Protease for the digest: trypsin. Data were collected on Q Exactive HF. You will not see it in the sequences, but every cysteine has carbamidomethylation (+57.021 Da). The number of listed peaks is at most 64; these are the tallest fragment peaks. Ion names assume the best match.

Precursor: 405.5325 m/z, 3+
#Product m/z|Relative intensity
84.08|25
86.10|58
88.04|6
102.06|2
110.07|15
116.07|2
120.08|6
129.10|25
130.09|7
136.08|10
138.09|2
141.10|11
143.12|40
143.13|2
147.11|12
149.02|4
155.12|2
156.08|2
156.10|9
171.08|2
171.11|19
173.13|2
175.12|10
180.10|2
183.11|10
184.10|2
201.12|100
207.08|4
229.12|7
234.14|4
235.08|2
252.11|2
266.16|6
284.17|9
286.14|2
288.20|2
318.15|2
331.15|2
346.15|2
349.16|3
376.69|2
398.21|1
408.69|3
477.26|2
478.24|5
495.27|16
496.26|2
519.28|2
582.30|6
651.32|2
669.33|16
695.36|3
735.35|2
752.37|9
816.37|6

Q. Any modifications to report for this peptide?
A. Yes. To be listed: oxidation on M5.

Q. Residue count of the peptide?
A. 11 residues in total.

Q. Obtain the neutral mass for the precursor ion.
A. The expression (m/z − 1.00728) × 3 evaluates to 1213.576 Da.

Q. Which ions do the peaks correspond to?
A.
y1 147.11
y2 284.17
y3 398.21
y4 495.27
y5 582.30
y6 669.33
y7 816.37
y7 2+ 408.69
b2 229.12
b3 286.14
y1-H2O 129.10
y1-NH3 130.09
y2-H2O 266.16
y4-NH3 478.24
y6-H2O 651.32
y7-CH4SO 752.37
y7-CH4SO 2+ 376.69
a1 88.04
a2 201.12
int. LG-CO 143.12
int. LG 171.11
int. M[+15.9949]S 235.08
int. GIM[+15.9949] 318.15
int. PNH 349.16
immonium K-NH3 84.08
immonium L/I 86.10
immonium H 110.07

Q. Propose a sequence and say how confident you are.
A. DLGIM[+15.9949]SSPNHK, probability 99%

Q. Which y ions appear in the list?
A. y1, y2, y3, y4, y5, y6 and y7.

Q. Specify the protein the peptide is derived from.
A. Uncharacterized protein (DPMN_117771, A0A9D4JPL9), residues 656 to 666.